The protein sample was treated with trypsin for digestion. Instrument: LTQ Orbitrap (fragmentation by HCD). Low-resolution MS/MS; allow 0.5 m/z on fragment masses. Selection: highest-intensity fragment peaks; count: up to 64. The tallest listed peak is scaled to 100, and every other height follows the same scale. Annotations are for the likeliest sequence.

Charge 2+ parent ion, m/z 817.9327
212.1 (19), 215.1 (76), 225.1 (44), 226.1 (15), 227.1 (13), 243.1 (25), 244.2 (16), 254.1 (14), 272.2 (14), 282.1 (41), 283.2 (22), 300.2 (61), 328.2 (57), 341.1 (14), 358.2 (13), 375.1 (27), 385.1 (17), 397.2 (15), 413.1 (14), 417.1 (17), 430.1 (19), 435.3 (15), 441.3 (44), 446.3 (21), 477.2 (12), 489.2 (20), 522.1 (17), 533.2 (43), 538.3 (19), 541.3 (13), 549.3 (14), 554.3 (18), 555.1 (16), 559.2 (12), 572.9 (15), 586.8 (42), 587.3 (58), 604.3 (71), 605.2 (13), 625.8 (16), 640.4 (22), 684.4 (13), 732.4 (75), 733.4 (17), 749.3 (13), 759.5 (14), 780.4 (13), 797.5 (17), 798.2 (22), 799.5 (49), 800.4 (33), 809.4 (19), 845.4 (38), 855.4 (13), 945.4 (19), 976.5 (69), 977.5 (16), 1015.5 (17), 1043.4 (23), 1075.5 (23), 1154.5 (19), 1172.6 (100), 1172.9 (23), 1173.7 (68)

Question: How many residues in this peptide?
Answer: 17 amino acid residues.

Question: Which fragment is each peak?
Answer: 215.1 -> a2, 225.1 -> b2-H2O, 243.1 -> b2, 272.2 -> a3, 282.1 -> b3-H2O, 300.2 -> b3, 358.2 -> y5-NH3, 375.1 -> y5, 446.3 -> y6, 533.2 -> y7, 538.3 -> y12²⁺, 586.8 -> y13²⁺, 604.3 -> y8, 605.2 -> y8 13C, 732.4 -> y9, 733.4 -> y9 13C, 845.4 -> y10, 976.5 -> y11, 977.5 -> y11 13C, 1075.5 -> y12, 1172.6 -> y13

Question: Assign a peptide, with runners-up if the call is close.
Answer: EIGYPVMIKASAGGGGK - secure

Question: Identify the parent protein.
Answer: Propionyl-CoA carboxylase alpha chain, mitochondrial (PCCA, P05165), residues 211 to 227.

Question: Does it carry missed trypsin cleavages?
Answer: 1; cleavage was missed after K9.

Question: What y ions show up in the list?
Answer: y5, y6, y7, y8, y9, y10, y11, y12 and y13.